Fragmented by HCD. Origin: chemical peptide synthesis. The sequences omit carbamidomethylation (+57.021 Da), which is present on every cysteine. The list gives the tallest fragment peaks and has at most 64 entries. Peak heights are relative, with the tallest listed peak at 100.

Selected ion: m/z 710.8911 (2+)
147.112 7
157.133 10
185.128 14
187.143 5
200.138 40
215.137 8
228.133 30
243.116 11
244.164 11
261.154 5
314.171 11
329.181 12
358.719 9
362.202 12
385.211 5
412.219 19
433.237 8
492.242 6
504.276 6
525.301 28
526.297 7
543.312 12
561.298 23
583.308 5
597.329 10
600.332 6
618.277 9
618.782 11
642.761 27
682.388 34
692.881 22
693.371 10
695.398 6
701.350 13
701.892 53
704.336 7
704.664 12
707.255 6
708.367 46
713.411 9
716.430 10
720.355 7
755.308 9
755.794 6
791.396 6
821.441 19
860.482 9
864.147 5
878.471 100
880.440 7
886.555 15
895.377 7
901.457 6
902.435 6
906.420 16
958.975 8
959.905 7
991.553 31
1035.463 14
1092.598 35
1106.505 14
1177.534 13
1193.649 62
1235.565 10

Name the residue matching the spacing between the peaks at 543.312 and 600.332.
The two peaks differ by 57.020; this matches glycine (G), residue mass 57.021.

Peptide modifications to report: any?
No reportable modification.

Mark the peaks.
147.112 y1+ +K
261.154 y2+ +N
362.202 y3+ +T
433.237 y4+ +A
504.276 y5+ +A
561.298 y6+ +G
708.367 y7+ +F
821.441 y8+ +I
878.471 y9+ +G
991.553 y10+ +L
1092.598 y11+ +T
1193.649 y12+ +T
597.329 y12++
228.133 b2+ +NL
329.181 b3+ +T
543.312 b5+ +TL
600.332 b6+ +G
713.411 b7+ +I
860.482 b8+ +F
412.219 b4-H2O+
525.301 b5-H2O+
583.308 b6-NH3+
695.398 b7-H2O+
200.138 a2+
701.892 precursor-H2O++
187.143 int. LT-CO
215.137 int. LT

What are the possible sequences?
- NLTTLGIFGAATNK 0.99

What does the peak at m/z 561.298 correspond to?
Peak at m/z 561.298, assigned y6+: the last 6 residues (GAATNK), charge 1+.

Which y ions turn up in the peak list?
y1, y2, y3, y4, y5, y6, y7, y8, y9, y10, y11 and y12.

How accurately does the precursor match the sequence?
That is an error of -3.2 ppm, since the calculated m/z is 710.8934.

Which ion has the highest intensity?
Ion: y9+. m/z: 878.471. Corresponds to the last 9 residues (GIFGAATNK), charge 1+.